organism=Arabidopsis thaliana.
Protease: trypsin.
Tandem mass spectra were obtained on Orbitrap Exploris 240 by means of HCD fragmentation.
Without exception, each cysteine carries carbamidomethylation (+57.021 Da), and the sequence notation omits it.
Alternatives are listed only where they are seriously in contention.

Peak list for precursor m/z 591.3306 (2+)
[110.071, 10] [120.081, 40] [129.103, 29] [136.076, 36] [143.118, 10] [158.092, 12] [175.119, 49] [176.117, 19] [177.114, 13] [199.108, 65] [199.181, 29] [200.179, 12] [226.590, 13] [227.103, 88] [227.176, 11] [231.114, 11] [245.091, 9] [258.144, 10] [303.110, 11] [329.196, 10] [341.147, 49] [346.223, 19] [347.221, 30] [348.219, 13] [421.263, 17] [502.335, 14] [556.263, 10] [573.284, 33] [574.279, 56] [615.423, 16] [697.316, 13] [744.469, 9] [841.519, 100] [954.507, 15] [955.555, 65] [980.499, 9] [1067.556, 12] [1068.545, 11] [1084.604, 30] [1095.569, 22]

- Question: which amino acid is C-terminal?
  R = arginine.

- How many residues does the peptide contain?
  10 amino acid residues.

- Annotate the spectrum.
  y1 175.119
y4 502.335
y5 615.423
y6 744.469
y7 841.519
y7++ 421.263
y8 955.555
y9 1084.604
b2 227.103
b3 341.147
y1-NH3 158.092
a2 199.108
internal II-CO 199.181
internal II 227.176

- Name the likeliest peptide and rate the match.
  PENPEITIIR, 99%

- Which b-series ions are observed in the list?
  b2 and b3.